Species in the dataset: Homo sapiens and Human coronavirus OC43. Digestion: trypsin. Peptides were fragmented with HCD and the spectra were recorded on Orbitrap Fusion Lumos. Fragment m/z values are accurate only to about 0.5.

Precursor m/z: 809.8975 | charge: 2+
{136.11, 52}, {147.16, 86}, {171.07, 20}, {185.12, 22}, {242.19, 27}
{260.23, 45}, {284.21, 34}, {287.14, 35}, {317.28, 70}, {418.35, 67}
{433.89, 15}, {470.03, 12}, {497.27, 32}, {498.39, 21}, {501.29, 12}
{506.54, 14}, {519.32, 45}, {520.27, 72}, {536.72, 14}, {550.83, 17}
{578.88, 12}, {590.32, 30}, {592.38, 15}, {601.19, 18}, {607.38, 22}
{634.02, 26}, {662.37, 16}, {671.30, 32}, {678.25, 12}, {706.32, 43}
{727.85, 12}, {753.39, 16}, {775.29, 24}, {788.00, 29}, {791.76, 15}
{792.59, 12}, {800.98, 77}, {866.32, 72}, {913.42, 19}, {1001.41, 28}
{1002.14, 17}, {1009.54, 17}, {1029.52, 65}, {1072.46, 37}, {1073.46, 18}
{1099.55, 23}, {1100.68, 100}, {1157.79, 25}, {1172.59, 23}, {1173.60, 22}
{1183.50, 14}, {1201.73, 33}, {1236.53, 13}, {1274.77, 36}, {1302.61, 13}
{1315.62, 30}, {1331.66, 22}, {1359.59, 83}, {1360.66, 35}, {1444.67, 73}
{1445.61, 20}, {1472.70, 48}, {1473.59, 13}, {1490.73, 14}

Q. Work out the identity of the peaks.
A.
- y1 +K, 147.16
- y2 +L, 260.23
- y3 +G, 317.28
- y4 +T, 418.35
- y5 +T, 519.32
- y7 +YA, 753.39
- y8 +C(cam), 913.42
- y10 +SV, 1099.55
- y12 +TD, 1315.62
- b4, 520.27
- b5 +S, 607.38
- b6 +V, 706.32
- b7 +C(cam), 866.32
- b7^2+, 433.89
- b8 +Y, 1029.52
- b11 +ATT, 1302.61
- b12 +G, 1359.59
- b13 +L, 1472.70
- y2-18, 242.19
- y5-18, 501.29
- b2-17, 287.14
- b10-18, 1183.50
- a12, 1331.66
- y6 or b5-17, 590.32
- precursor-18^2+, 800.98
- immonium Y, 136.11
- b12 iso1, 1360.66
- b13 iso1, 1473.59

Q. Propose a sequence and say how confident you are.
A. FRTDSVC(cam)YATTGLK
Certainty: 0.99

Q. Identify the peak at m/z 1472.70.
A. The signal at m/z 1472.70 corresponds to b13, namely the first 13 residues (FRTDSVCYATTGL), charge 1+.

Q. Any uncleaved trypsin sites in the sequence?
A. 1, C-terminal to R2.